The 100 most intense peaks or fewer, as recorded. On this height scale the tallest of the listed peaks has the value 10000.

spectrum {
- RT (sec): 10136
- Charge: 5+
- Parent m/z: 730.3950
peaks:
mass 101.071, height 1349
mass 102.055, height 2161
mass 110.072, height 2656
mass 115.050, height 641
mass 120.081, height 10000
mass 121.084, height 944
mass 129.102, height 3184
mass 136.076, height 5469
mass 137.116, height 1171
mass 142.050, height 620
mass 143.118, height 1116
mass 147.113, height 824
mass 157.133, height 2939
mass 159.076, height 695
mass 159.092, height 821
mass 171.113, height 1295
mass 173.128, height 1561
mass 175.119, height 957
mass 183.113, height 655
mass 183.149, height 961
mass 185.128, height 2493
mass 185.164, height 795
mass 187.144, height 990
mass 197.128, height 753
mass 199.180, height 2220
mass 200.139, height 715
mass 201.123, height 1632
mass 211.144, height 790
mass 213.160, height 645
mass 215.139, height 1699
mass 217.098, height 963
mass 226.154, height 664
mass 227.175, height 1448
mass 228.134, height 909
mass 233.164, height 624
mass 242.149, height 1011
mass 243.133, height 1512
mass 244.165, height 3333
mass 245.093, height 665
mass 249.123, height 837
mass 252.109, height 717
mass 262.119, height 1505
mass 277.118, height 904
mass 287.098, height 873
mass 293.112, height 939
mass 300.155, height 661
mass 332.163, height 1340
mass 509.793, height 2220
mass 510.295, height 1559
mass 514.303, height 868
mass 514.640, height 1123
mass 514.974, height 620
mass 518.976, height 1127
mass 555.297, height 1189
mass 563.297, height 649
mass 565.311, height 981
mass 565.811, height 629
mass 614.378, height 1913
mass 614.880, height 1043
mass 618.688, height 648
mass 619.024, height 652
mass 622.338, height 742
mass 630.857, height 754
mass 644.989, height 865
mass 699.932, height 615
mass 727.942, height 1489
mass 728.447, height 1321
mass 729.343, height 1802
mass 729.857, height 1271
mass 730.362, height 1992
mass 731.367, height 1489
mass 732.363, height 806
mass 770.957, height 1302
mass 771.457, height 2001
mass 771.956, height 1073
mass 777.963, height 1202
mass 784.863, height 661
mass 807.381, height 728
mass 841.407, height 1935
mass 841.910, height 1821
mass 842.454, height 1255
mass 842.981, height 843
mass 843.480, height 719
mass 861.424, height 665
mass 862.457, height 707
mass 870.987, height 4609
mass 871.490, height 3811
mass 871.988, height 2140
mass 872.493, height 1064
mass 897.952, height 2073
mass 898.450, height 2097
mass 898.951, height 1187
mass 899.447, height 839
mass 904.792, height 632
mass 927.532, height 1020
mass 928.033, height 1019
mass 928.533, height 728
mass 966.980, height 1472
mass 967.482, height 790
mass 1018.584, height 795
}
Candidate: AIM(+15.99)GSGKEDYTGKDVLILGGGDGGILC(+57.02)EIVKLKPK
Certainty: 90%
Elemental formula: C160H271N41O51S2
Precursor error: +2.0 ppm
Matched intensity: 40%
From protein: Spermine synthase (SMS, P52788)
Location: 180-214
Taxon: Homo sapiens
Order not fixed by the main ion series: A1-I2, G4-V15, G19-D22, G23-I25, L26-K33
Annotation: imm(E) 102.055, y1-H2O 129.102, imm(Y) 136.076, y1 147.113, a2 157.133, b2 185.128, y2-H2O 226.154, int(LGG) 228.134, y2 244.165, int(GGGD) 287.098, b3 332.163, y10²⁺ 614.378, y10²⁺ 13C 614.880, y18³⁺ 618.688, y18³⁺ 13C 619.024, y13²⁺ 727.942, y13²⁺ 13C 728.447, b15²⁺ 784.863, b16²⁺ 841.407, b16²⁺ 13C 841.910, y17²⁺ 870.987, y17²⁺ 13C 871.490, y17²⁺ 13C2 871.988, y17²⁺ 13C3 872.493, b17²⁺ 897.952, b17²⁺ 13C 898.450, b17²⁺ 13C2 898.951, b17²⁺ 13C3 899.447, y18²⁺ 927.532, y18²⁺ 13C 928.033, y18²⁺ 13C2 928.533

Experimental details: The sample comes from Homo sapiens. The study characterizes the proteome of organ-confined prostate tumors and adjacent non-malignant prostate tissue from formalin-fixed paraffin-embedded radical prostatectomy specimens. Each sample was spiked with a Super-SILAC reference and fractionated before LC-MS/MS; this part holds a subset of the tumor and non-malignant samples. Recorded for this sample: material: prostate tissue (FFPE radical prostatectomy); extract: whole cell protein extract, SAX fractionated; method: Super-SILAC spike-in reference, Q Exactive. Enzyme used for proteolysis: trypsin. Fragmentation was carried out by HCD.